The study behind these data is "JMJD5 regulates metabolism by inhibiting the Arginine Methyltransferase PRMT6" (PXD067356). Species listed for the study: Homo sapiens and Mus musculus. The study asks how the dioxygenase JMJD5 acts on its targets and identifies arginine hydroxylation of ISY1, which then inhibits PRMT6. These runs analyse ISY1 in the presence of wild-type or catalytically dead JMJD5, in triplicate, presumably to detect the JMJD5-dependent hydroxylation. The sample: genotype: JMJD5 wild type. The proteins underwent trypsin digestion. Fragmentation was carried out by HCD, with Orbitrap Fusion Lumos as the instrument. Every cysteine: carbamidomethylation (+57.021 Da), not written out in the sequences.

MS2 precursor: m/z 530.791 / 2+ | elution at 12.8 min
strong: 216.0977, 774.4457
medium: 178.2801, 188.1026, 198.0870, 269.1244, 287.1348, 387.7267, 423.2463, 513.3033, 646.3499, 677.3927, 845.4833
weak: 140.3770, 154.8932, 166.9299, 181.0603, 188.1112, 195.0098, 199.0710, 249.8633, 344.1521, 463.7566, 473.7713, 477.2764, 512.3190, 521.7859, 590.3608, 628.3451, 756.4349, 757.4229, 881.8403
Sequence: NTAPSLSSRK
P(correct): 0.99
Mods: none
Chemical formula: C43H77N15O16
Theoretical neutral mass: 1059.5673 Da
Cleavages seen: 6 of 9
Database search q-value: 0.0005
From protein: Chromodomain Y-like protein (CDYL, Q9Y232)
Location: 176-185
Taxon: Homo sapiens
Peak identities:
188.1026: a2
198.0870: b2-H2O
199.0710: b2-NH3
216.0977: b2
269.1244: b3-H2O
287.1348: b3
387.7267: y7++
423.2463: y8++
473.7713: y9++
477.2764: y4
521.7859: precursor-H2O++
590.3608: y5
628.3451: int(PSLSSR)
677.3927: y6
756.4349: y7-H2O
757.4229: y7-NH3
774.4457: y7
845.4833: y8